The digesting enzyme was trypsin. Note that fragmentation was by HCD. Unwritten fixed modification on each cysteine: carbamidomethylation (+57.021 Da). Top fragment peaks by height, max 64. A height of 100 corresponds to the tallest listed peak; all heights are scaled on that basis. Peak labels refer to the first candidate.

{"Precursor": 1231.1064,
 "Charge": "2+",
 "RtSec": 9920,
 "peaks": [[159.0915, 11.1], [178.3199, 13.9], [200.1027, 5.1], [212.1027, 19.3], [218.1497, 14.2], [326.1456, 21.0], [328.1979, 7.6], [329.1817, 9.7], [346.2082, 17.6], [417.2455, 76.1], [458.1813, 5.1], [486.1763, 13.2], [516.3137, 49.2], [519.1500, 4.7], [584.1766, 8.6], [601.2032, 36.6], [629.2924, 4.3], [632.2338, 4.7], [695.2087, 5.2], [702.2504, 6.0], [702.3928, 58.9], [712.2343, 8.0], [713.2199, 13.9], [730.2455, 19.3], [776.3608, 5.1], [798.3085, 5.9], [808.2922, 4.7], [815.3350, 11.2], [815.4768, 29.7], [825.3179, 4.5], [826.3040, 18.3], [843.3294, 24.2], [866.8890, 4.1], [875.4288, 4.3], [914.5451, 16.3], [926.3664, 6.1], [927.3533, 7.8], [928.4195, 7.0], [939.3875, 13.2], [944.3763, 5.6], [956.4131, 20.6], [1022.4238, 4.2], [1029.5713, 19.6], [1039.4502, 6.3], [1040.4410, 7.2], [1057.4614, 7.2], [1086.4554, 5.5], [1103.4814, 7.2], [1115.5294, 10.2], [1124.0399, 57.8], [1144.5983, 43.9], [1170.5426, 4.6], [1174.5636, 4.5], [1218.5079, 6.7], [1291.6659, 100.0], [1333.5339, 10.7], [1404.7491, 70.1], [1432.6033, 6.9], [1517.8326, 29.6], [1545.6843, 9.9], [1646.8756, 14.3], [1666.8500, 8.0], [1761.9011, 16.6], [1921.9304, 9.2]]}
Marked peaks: 218.1497 [y2 +AK]; 346.2082 [y3 +Q]; 417.2455 [y4 +A]; 516.3137 [y5 +V]; 702.3928 [y6 +W]; 815.4768 [y7 +L]; 914.5451 [y8 +V]; 1029.5713 [y9 +D]; 1144.5983 [y10 +D]; 1291.6659 [y11 +F]; 1404.7491 [y12 +L]; 1517.8326 [y13 +L]; 1646.8756 [y14 +E]; 1761.9011 [y15 +D]; 1921.9304 [y16 +C]; 1124.0399 [y19^2 +PNN]; 1174.5636 [y20^2 +T]; 815.3350 [b7]; 944.3763 [b8 +E]; 1057.4614 [b9 +L]; 1170.5426 [b10 +L]; 328.1979 [y3-18]; 329.1817 [y3-17]; 1115.5294 [y19-17^2]; 798.3085 [b7-17]; 926.3664 [b8-18]; 927.3533 [b8-17]; 1039.4502 [b9-18]; 1040.4410 [b9-17]; 200.1027 [int. AQ]; 212.1027 [int. PN]; 326.1456 [int. PNN]; 486.1763 [int. PNNC]; 519.1500 [int. NCDE]; 601.2032 [int. PNNCD]; 730.2455 [int. PNNCDE]; 159.0915 [immonium W]
Best match: LTPNNCDELLFDDVLWVAQAK
Chance of being right: 99%
Chemical formula: C110H169N27O35S; Share of listed intensity explained: 78%; Order not fixed by the main ion series: P3-N5, A20-K21